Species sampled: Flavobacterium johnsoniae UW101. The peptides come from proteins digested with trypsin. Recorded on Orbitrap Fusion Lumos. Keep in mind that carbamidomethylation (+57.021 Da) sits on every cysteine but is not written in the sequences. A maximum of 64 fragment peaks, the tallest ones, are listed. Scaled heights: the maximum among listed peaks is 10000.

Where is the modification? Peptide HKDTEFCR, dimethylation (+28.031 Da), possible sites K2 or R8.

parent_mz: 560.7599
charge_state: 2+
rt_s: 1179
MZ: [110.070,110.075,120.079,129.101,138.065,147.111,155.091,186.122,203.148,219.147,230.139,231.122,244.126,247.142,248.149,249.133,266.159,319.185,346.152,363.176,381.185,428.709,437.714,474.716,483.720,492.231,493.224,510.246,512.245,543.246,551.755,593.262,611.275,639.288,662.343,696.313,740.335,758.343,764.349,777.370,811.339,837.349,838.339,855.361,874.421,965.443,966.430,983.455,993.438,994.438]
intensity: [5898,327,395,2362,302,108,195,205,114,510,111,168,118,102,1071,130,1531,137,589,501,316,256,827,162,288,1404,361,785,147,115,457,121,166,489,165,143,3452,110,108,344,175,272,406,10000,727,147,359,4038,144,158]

The peptide is HKDTEFCR(me2), with the modification on R8. Placement on R8 fits b2 at 266.159, y5 at 740.335 and y6 at 855.361; placement on K2 does not.

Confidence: probable, 90%
Fragment matches: y6 855.361 | Imm-H 110.070 | y7 983.455 | y5 740.335 | b2 266.159 | y7^2 492.231 | b2-18 248.149 | y3 510.246 | y2-17 346.152 | y2 363.176 | y4 639.288 | parent-18^2 551.755 | y6-17 838.339 | Imm-F 120.079 | y3-17 493.224 | y7-17 966.430 | b3 381.185 | y7-17^2 483.720 | y6-18 837.349 | y1-17 186.122 | b5 611.275 | y7-18 965.443 | b2-17 249.133 | b5-18 593.262 | int. KD 244.126 | y1 203.148 | b6 758.343